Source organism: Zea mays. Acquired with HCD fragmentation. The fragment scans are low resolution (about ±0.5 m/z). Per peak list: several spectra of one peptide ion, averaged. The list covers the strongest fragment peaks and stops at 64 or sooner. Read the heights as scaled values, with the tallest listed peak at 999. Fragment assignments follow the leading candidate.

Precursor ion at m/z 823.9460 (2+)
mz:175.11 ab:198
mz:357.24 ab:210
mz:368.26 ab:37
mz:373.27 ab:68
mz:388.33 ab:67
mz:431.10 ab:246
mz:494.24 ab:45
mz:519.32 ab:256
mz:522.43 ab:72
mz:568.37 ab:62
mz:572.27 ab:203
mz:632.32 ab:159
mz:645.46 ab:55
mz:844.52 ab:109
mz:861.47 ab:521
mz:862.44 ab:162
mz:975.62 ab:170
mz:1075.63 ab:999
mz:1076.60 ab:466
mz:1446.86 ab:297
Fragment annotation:
m/z 519.32: y5
m/z 632.32: y6
m/z 861.47: y8
m/z 1075.63: y10
m/z 1446.86: y13
m/z 572.27: b5
m/z 388.33: y4-H2O
m/z 844.52: y8-NH3
m/z 645.46: a6
m/z 431.10: y8^2+ or a4
m/z 862.44: y8 13C
m/z 1076.60: y10 13C
First choice: TVEEITLNDILSTAK [90%]
Mods: none | Formula: C71H123N17O27 | Explained intensity: 80% | Residues whose order the peaks leave open: T1-V2, E3-I5, T6-L7, N8-D9, L11-K15